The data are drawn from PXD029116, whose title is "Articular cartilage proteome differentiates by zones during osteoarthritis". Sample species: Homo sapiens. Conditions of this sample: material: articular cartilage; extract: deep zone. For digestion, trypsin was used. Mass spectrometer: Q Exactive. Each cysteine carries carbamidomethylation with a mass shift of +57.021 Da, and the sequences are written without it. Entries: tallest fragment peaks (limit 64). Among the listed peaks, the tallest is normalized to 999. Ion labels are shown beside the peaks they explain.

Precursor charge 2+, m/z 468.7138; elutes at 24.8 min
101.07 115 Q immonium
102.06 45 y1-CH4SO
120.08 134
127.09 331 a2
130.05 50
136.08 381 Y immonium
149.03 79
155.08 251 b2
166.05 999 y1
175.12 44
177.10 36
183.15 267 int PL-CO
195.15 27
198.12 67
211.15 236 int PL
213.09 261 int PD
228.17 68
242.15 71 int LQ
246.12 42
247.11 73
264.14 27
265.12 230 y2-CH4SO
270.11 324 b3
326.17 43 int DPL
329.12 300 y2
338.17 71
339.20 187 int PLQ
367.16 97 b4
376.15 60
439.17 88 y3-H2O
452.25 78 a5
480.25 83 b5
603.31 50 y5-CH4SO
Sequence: GPDPLQYM[Oxidation] (prob. 0.99)
Formula: C41H61N9O14S | Share of listed intensity explained: 85% | Backbone bonds with an ion: 6 of 7 | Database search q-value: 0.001 | Protein match: Collagen alpha-1(II) chain (COL2A1, P02458) | Protein positions: 1232-1239 | Species: Homo sapiens | Observed mass: 935.413 Da | Order not shown by the fragments: G1-P2